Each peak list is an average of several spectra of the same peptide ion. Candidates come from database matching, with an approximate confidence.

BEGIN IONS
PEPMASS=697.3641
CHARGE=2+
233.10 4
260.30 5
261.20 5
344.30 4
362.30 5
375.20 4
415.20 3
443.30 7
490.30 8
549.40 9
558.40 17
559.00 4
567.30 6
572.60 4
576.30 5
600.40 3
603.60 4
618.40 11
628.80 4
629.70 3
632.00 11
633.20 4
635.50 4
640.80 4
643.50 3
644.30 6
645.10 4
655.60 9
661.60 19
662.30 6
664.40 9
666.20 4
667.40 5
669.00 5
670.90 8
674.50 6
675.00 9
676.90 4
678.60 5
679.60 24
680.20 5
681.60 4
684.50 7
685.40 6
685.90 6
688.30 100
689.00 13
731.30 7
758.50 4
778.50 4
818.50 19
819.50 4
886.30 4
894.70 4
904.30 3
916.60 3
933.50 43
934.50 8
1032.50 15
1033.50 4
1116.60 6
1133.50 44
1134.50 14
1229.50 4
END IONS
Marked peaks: 233.10 -> a2 | 260.30 -> y2 | 261.20 -> b2 | 344.30 -> b3-H2O | 362.30 -> b3 | 375.20 -> y3 | 443.30 -> b4-H2O | 490.30 -> y4 | 558.40 -> b5-H2O | 567.30 -> y10(2+) | 576.30 -> b5 | 600.40 -> y5-H2O | 618.40 -> y5 | 632.00 -> y11-H2O(2+) | 688.30 -> parent-H2O(2+) | 731.30 -> y6 | 758.50 -> b7-H2O | 818.50 -> y7 | 819.50 -> y7 isotope | 933.50 -> y8 | 934.50 -> y8 isotope | 1032.50 -> y9 | 1033.50 -> y9 isotope | 1133.50 -> y10 | 1229.50 -> b11-H2O
Best candidate: IFTVDSLQDDLK
Probability correct: 99%
Mods: none
From protein: Pre-mRNA-splicing factor prp12 (prp12, Q9UTT2)
Position in protein: 782-793
Organism: Schizosaccharomyces pombe
Order not fixed by the main ion series: I1-F2, L11-K12

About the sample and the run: The origin of the sample is Schizosaccharomyces pombe. Fragmentation: CID. Fragments were measured at unit resolution, so match them within 0.5 m/z.